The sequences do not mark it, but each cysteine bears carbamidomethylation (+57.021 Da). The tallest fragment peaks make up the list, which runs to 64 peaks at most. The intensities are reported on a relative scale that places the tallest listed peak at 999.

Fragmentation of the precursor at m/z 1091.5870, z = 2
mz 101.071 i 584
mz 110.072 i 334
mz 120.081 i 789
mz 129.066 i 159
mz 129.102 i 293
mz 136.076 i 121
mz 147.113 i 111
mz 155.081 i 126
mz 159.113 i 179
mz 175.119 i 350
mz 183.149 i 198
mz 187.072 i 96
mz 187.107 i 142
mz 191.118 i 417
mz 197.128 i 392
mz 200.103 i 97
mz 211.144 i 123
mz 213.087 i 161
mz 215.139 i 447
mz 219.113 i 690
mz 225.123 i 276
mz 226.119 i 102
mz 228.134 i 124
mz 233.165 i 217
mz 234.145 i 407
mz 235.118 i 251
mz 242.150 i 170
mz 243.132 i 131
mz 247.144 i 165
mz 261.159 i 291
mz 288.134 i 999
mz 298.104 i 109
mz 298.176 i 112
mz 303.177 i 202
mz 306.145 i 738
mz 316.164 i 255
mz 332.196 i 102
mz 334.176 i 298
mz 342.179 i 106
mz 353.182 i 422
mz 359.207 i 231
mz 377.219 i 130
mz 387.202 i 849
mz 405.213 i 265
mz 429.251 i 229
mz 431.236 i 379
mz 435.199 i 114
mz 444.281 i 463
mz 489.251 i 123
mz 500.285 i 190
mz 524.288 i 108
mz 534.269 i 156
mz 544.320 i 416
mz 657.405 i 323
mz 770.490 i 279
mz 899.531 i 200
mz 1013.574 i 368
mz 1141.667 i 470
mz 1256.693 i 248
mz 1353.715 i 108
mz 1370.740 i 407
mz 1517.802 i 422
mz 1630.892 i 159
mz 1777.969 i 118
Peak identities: 175.12 -> y1 +R, 303.18 -> y2 +Q, 431.24 -> y3 +Q, 544.32 -> y4 +L, 657.41 -> y5 +L, 770.49 -> y6 +L, 899.53 -> y7 +E, 1013.57 -> y8 +N, 1141.67 -> y9 +K, 1256.69 -> y10 +D, 1370.74 -> y11 +N, 1517.80 -> y12 +F, 1630.89 -> y13 +L, 1777.97 -> y14 +F, 219.11 -> b2 +AF, 306.15 -> b3 +S, 405.21 -> b4 +V, 1353.72 -> y11-NH3, 288.13 -> b3-H2O, 387.20 -> b4-H2O, 534.27 -> b5-H2O, 191.12 -> a2, 377.22 -> a4, 159.11 -> SV-CO internal, 187.11 -> SV internal, 215.14 -> EL-CO internal, 225.12 -> EL-H2O internal, 233.17 -> FL-CO internal, 242.15 -> LQ internal, 243.13 -> EL internal, 247.14 -> VF internal, 261.16 -> FL internal, 316.16 -> FSV-H2O internal, 334.18 -> FSV internal, 101.07 -> immonium Q, 120.08 -> immonium F
Match: AFSVFLFNDKNELLLQQR (prob. 99%)
PTMs: none
Formula: C101H156N26O28
Calculated mass: 2181.1582 Da
Bonds covered: 16 of 17
Protein match: isopentenyl-diphosphate Delta-isomerase (NCU07719, Q7S8S0)

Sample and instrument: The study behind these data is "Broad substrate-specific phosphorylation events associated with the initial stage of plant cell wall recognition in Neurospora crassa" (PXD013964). Species: Neurospora crassa. Conditions of this sample: strain: FGSC 2489; genotype: wild type; medium: Vogel's salts, pre-grown on 2% sucrose; treatment: glucomannodextrins; dose: 2 mM; time: 2 minute. Proteins were subjected to digestion with trypsin. These spectra were measured on Q Exactive.